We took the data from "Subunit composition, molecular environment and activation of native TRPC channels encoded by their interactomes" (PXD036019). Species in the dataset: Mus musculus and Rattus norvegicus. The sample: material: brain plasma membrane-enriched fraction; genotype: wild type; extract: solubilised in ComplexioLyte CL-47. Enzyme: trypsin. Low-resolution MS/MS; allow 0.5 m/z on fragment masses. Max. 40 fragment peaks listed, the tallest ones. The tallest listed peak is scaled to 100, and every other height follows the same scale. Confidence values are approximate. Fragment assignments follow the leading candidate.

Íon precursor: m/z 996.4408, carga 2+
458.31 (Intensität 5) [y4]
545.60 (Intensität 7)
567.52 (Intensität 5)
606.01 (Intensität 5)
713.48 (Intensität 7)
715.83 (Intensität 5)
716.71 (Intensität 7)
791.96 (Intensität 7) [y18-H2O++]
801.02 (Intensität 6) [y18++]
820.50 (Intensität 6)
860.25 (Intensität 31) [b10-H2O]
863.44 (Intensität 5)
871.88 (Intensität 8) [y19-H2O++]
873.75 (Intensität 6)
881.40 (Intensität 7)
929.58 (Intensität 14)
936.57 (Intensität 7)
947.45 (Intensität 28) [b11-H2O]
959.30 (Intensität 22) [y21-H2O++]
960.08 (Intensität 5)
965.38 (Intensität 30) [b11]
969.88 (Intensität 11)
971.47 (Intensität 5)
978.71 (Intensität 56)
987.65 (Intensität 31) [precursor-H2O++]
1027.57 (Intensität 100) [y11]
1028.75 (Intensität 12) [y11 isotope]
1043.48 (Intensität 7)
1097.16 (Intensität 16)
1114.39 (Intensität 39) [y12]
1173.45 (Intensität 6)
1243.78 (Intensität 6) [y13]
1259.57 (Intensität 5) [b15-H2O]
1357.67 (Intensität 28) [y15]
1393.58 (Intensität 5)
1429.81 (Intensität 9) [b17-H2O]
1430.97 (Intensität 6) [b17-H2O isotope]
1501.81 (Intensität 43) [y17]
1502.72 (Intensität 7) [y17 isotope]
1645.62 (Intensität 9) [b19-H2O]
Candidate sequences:
#1 GSSC(+57.02)VGSGGESPGGTGLSEGPR (90%)
Elemental formula: C77H126N26O34S | Calculated monoisotopic mass: 1990.8650 Da | Backbone bonds with an ion: 7 of 21 | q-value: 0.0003 | Protein: InaF motif containing 1 (Inafm1, E9PV59) | Location: 3-24 | Species: Mus musculus